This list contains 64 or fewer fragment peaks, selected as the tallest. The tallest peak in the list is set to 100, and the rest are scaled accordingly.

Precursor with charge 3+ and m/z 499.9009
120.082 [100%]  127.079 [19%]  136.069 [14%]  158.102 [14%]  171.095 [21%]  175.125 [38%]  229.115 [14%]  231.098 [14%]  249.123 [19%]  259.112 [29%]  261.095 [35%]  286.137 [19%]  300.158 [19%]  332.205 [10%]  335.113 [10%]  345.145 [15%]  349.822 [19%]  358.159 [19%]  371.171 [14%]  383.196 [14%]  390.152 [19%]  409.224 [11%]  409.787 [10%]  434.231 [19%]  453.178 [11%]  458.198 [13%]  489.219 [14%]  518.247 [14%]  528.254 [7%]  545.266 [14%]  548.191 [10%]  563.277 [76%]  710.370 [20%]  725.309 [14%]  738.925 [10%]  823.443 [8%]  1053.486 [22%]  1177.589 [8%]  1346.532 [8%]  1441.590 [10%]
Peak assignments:
y4: 434.231
y5: 563.277
y7: 823.443
b2: 261.095
y5-H2O: 545.266
VAD internal: 286.137
EVA internal: 300.158
EEV internal: 358.159
immonium F: 120.082
Interpretation: MEEVADLFESATR
Probability: 90%
Runners-up: none found
Molecular formula: C63H100N16O24S
Monoisotopic mass: 1496.6817 Da
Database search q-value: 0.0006
Species: Corynebacterium glutamicum
Order not shown by the fragments: M1-E2, E3-D6, L7-F8, S10-R13

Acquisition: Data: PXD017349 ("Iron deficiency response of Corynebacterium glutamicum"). The origin of the sample is Corynebacterium glutamicum ATCC 13032. The study examines how the soil bacterium Corynebacterium glutamicum adjusts its proteome to iron limitation during growth in glucose minimal medium. Wild-type cells were grown with regular (36 µM) or low (1 µM) iron in biological triplicates, with technical replicates, and harvested in late exponential phase. They were analysed by shotgun nanoLC-MS/MS and SWATH-MS quantification. Cells disrupted by bead beating; soluble proteins digested in solution with trypsin; ultrafiltered through a 10 kDa filter; nanoLC-MS/MS shotgun (DDA) and SWATH-MS on a TripleTOF 6600. Recorded for this sample: strain: ATCC 13032; genotype: wild type; material: cells; medium: glucose minimal medium; time: late exponential phase; treatment: regular iron; dose: 36 µM iron. enzyme=trypsin. The peptides were measured on TripleTOF 6600.